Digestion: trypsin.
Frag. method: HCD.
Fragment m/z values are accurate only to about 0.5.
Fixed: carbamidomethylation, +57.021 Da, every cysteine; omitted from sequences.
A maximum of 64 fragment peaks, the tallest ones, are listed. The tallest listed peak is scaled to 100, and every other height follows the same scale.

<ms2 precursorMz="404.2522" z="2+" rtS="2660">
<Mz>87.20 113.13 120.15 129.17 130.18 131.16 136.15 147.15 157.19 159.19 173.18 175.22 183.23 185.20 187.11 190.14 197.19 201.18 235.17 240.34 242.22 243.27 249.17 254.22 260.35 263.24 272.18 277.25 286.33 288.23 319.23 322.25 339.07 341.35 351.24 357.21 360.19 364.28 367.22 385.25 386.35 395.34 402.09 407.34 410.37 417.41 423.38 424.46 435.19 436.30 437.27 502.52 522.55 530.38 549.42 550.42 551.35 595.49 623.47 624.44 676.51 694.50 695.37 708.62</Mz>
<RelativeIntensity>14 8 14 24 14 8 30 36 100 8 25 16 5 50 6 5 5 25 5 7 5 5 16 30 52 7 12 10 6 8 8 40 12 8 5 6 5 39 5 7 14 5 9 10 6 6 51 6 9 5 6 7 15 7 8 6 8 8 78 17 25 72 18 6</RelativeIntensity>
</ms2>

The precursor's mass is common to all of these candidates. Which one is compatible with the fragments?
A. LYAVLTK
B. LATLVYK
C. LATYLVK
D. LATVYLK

D - LATVYLK.

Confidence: near certain
Fragment ions: 129.17 y1-H2O, 136.15 immonium Y, 147.15 y1, 157.19 a2, 185.20 b2, 242.22 y2-H2O, 243.27 y2-NH3, 260.35 y2, 286.33 b3, 367.22 b4-H2O, 385.25 b4, 395.34 prec-H2O^2+, 423.38 y3, 424.46 y3 isotope, 522.55 y4, 530.38 b5-H2O, 623.47 y5, 624.44 y5 isotope, 676.51 y6-H2O, 694.50 y6, 695.37 y6 isotope